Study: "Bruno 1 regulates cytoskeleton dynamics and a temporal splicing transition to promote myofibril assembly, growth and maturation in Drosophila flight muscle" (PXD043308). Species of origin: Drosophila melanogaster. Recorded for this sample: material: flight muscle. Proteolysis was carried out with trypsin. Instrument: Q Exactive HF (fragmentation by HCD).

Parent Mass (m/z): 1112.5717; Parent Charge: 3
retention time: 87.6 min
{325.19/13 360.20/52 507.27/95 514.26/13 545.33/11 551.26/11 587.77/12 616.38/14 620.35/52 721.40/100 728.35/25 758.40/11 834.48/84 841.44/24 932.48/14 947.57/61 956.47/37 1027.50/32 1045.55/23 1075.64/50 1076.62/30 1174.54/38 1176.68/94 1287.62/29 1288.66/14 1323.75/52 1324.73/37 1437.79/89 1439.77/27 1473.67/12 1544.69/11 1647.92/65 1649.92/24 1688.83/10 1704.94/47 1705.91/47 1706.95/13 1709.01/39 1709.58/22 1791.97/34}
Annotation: y6 (721.40); y4 (507.27); y10 (1176.68); y12 (1437.79); y7 (834.48); y14 (1647.92); y8 (947.57); y5 (620.35); y11 (1323.75); y3 (360.20); y9 (1075.64); y15 (1704.94); b10 (1174.54); b8 (956.47); y16 (1791.97); b9 (1027.50); b11 (1287.62); b6 (728.35); b7 (841.44); b9^2 (514.26); internal PIN (325.19); b13 (1473.67); b10^2 (587.77)
Proposed sequence: IANDK[Carbamidomethyl]ELDAM[Oxidation]LGEASGPINFTQLLTLFANR (prob. 55%) or IANDKE[Carbamidomethyl]LDAM[Oxidation]LGEASGPINFTQLLTLFANR (prob. 10%) or [Carbamidomethyl]-IANDKELDAM[Oxidation]LGEASGPINFTQLLTLFANR (prob. 5%)
These differ only in where the modification sits.